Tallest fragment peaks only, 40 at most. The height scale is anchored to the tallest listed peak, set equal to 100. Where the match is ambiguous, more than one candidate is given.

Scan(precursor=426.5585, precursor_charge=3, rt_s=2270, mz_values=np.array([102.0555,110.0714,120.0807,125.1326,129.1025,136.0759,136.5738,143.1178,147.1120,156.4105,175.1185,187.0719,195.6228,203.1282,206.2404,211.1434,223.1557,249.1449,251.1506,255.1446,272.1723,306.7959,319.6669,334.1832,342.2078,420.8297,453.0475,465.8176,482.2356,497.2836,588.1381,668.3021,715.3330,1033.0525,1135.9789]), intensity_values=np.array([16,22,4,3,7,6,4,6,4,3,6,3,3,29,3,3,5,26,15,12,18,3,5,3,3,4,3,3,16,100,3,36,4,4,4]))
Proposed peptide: HLSSGEGLPQPR (confidence 99%)
Formula: C54H88N18O18
Theoretical neutral mass: 1276.6524 Da
Precursor error: +1.0 ppm
Share of listed intensity explained: 72%
Bond coverage: 6 of 11
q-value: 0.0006
Protein: Neural proliferation differentiation and control protein 1 (Npdc1, Q64322)
Observed mass: 1276.654 Da
Residues whose order the peaks leave open: H1-L2, S3-G5, E6-G7, P9-Q10
Peak labels:
mz,ion
497.2836,y4
668.3021,b7
249.1449,y4 2+
110.0714,imm(H)
272.1723,y2
482.2356,b5
102.0555,imm(E)
251.1506,b2
255.1446,y2-NH3
175.1185,y1
223.1557,a2
187.0719,internal GE
211.1434,internal LP

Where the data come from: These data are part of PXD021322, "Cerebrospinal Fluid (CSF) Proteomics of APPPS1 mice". The biological source of the sample is Mus musculus. Sample conditions: material: cerebrospinal fluid; time: adult. Peptides were generated by digestion with trypsin. These are HCD spectra acquired on Q Exactive.